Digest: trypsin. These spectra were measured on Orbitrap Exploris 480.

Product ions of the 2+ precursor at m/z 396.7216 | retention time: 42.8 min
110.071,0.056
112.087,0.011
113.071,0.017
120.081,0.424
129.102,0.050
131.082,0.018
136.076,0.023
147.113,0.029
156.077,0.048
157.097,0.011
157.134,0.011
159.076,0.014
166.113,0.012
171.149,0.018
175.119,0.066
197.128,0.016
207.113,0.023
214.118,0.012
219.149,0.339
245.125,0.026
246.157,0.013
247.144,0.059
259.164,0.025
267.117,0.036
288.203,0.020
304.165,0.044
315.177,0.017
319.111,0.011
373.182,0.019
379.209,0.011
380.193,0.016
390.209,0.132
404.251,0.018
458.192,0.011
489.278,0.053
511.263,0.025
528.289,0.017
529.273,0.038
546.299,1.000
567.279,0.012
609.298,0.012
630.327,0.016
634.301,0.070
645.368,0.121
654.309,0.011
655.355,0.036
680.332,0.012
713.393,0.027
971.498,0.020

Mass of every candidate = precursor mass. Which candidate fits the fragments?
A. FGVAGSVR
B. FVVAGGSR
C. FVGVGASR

Answer C: FVGVGASR. Matched b and y ions stand at 4 for A, 4 for B and 7 for C.

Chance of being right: 99%
Fragment annotation:
- y1, 175.119
- y4, 390.209
- y5, 489.278
- y6, 546.299
- y7, 645.368
- b2, 247.144
- b3, 304.165
- y2-NH3, 245.125
- y3-H2O, 315.177
- y4-NH3, 373.182
- y6-H2O, 528.289
- y6-NH3, 529.273
- a2, 219.149
- internal VG-CO, 129.102
- internal AS-CO, 131.082
- internal VG, 157.097
- internal AS, 159.076
- internal GVG, 214.118
- immonium R-NH3, 112.087
- immonium F, 120.081